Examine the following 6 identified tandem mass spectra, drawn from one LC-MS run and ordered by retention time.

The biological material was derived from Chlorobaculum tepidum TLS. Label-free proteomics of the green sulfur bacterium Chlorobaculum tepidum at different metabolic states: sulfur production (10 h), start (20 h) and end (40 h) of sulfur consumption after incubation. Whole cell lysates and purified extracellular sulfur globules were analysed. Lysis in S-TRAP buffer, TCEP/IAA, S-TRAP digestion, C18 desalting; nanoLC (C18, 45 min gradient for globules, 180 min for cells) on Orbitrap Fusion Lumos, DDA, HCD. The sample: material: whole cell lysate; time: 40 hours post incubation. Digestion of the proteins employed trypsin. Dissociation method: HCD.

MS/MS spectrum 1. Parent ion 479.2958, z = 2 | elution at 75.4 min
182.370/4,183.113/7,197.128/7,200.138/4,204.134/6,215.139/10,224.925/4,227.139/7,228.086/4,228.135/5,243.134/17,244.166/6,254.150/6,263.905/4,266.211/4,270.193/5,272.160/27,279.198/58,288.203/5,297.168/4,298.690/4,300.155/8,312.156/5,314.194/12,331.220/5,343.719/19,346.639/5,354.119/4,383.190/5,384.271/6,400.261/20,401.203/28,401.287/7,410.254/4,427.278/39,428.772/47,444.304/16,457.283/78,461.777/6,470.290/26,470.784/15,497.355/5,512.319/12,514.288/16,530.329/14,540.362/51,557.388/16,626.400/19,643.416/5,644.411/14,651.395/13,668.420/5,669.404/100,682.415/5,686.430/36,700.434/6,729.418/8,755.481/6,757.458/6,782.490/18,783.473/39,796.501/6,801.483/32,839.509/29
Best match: TGIEIIRR [99%]
Matched peaks:
215.139 → internal IE-CO
243.134 → internal IE
244.166 → a3
254.150 → b3-H2O
270.193 → internal IR
272.160 → b3
279.198 → y4^2
300.155 → internal GIE
314.194 → y2-NH3
331.220 → y2
343.719 → y5^2
383.190 → b4-H2O
400.261 → y6^2
401.203 → b4
427.278 → y3-NH3
428.772 → y7^2
444.304 → y3
470.290 → parent-H2O^2
470.784 → parent-NH3^2
512.319 → internal EIIR
514.288 → b5
540.362 → y4-NH3
557.388 → y4
668.420 → y5-H2O
669.404 → y5-NH3
686.430 → y5
755.481 → a7
782.490 → y6-NH3
783.473 → b7
839.509 → y7-NH3

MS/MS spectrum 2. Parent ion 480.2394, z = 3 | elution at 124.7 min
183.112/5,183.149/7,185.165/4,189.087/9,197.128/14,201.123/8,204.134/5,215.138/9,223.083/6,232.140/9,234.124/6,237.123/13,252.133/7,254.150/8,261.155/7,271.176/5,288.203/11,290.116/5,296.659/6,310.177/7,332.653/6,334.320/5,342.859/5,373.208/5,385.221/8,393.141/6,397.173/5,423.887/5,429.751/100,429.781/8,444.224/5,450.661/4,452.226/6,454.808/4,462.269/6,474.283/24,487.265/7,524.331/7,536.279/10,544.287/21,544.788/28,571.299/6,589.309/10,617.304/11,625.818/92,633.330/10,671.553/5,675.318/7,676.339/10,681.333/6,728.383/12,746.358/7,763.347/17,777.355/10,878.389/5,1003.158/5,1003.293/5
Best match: STYNDIRDWLR [99%]
Matched peaks:
189.087 → b2
271.176 → y2-NH3
288.203 → y2
373.208 → y5^2
385.221 → internal DIR
393.141 → internal YND
429.751 → y6^2
474.283 → y3
487.265 → y7^2
544.287 → y8^2
544.788 → y8^2 M+1
571.299 → y4-H2O
589.309 → y4
617.304 → y9-NH3^2
625.818 → y9^2
676.339 → y10^2
728.383 → y5-NH3

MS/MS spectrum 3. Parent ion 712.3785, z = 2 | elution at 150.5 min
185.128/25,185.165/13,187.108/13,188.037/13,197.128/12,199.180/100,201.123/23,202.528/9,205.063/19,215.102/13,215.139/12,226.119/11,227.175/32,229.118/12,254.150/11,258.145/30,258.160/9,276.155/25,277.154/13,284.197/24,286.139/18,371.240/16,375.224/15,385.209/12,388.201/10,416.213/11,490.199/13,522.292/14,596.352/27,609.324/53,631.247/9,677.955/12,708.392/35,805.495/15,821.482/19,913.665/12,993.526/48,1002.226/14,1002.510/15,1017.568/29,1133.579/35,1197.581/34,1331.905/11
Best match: ILGM(ox)GDIVSFVEK [99%]
Matched peaks:
187.108 → internal VS
199.180 → a2
201.123 → internal DI-CO
205.063 → internal GM(ox)
227.175 → b2
229.118 → internal DI
258.145 → y2-H2O
276.155 → y2
284.197 → b3
286.139 → internal GDI
375.224 → y3
385.209 → internal GDIV
522.292 → y4
609.324 → y5
708.392 → y6
821.482 → y7
993.526 → y9
1133.579 → y11-CH4SO
1197.581 → y11

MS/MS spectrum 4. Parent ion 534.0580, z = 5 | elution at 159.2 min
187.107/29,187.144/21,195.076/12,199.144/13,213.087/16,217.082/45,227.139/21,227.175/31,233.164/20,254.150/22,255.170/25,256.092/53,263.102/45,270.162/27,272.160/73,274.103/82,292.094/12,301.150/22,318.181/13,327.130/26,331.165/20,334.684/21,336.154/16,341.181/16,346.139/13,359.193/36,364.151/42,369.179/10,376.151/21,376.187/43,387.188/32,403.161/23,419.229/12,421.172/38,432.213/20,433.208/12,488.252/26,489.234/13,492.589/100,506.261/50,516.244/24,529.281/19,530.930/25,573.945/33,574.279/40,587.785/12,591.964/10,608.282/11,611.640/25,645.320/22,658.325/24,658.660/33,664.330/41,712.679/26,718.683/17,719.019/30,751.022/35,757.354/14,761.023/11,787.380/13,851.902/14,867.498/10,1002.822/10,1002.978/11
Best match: SVNPDYGTIEDFRDFLEEAHRR [99%]
Matched peaks:
187.107 → b2
254.150 → internal GTI-H2O
270.162 → y4^2
272.160 → internal GTI
301.150 → b3
327.130 → internal NPD
334.684 → y5^2
376.151 → internal PDY
376.187 → internal DFL
492.589 → y11^3
529.281 → y8^2
530.930 → y12^3
573.945 → y13^3
574.279 → y13^3 M+1
611.640 → y14^3
645.320 → y15^3
664.330 → y16^3
718.683 → y17^3
719.019 → y17^3 M+1
787.380 → y12-NH3^2
851.902 → y13-NH3^2

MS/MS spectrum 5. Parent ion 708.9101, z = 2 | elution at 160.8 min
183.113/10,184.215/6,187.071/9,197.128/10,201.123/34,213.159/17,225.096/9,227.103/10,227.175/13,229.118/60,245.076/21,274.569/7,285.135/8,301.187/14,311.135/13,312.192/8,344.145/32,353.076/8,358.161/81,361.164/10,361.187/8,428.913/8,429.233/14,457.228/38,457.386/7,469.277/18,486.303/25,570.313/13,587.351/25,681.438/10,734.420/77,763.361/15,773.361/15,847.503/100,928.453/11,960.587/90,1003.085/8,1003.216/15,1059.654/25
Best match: IDEVILFTPLTR [99%]
Matched peaks:
201.123 → a2
213.159 → internal VI
227.175 → internal IL
229.118 → b2
245.076 → internal DE
312.192 → internal TPL
344.145 → internal DEV
358.161 → b3
429.233 → a4
457.228 → b4
469.277 → y4-NH3
486.303 → y4
570.313 → b5
587.351 → y5
734.420 → y6
847.503 → y7
960.587 → y8
1059.654 → y9

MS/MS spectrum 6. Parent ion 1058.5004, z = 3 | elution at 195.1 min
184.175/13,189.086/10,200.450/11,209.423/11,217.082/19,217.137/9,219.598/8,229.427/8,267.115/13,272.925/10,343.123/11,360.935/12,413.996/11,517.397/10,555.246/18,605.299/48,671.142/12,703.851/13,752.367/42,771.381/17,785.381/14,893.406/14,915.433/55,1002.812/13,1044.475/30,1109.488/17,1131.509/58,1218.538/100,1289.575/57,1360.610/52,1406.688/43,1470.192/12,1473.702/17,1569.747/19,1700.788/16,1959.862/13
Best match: SEGSYSDLNRILAYMIAASSEYFGTNTGR [90%]
Matched peaks:
189.086 → a2
217.082 → b2
343.123 → b4-H2O
555.246 → b10^2
605.299 → y6
703.851 → b13^2
752.367 → y7
785.381 → b14^2
915.433 → y8
1044.475 → y9
1109.488 → b10
1131.509 → y10
1218.538 → y11
1289.575 → y12
1360.610 → y13
1406.688 → b13
1470.192 → y27-H2O^2
1473.702 → y14
1569.747 → b14
1700.788 → b15